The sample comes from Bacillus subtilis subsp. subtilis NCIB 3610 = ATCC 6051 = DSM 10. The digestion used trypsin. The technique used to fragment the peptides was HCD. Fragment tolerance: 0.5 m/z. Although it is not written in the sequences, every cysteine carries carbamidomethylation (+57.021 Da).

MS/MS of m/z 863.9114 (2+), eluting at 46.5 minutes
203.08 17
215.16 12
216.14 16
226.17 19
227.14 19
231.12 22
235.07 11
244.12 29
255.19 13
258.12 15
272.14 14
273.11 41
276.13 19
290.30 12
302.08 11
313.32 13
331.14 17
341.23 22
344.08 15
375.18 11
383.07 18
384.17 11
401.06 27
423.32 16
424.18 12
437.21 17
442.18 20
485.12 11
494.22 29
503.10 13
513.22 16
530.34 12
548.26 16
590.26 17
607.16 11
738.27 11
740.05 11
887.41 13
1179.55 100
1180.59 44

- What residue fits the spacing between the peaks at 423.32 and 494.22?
  Here the gap is 70.90, a match for alanine (A) with its residue mass of 71.04.

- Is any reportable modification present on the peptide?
  No.

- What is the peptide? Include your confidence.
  {"GASGQFPENTMLAFEK": "very strong"}

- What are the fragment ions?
  1179.55,y(10)
1180.59,y(10) isotope
273.11,b(4)
494.22,y(4)
401.06,b(5)
276.13,y(2)
383.07,b(5)-H2O
590.26,y(5)-NH3 or y(10)++
216.14,b(3)
423.32,y(3)
548.26,b(6)
258.12,y(2)-H2O
255.19,b(4)-H2O
530.34,b(6)-H2O
738.27,y(6)

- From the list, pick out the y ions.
  y2, y3, y4, y6 and y10.